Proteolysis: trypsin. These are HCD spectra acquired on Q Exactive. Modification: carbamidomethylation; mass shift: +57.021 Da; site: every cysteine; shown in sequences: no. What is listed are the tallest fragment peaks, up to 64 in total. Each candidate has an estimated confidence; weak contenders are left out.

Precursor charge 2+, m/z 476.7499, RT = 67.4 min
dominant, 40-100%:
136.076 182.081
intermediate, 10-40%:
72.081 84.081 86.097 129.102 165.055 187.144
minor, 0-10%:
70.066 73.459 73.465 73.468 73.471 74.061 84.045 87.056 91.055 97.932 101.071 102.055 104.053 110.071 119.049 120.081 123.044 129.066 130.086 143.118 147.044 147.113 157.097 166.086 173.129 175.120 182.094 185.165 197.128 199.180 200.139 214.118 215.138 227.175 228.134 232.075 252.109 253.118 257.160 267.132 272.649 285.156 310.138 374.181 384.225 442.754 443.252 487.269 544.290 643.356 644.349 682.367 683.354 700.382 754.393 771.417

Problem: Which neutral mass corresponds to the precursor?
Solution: 951.485 Da, found by subtracting 1.00728 from the m/z and multiplying the difference by 2.

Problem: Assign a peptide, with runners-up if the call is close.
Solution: KMNLGVGAY [99%]

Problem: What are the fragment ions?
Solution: immonium V (72.08); immonium K-NH3 (84.08); immonium L/I (86.10); immonium N (87.06); GA-CO internal (101.07); immonium M (104.05); GA internal (129.07); GV-CO internal (129.10); immonium Y (136.08); GV internal (157.10); y1+ (182.08); NL-CO internal (200.14); GVG internal (214.12); NL internal (228.13); y2+ (253.12); b5++ (272.65); NLG internal (285.16); y3+ (310.14); b3+ (374.18); NLGV internal (384.23); b4+ (487.27); b5+ (544.29); b6+ (643.36); b7-H2O+ (682.37); b7-NH3+ (683.35); b7+ (700.38); b8-NH3+ (754.39); b8+ (771.42)

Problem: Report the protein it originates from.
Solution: Aspartate aminotransferase (NEMVEDRAFT_v1g86861, A7RMR5), residues 37 to 45.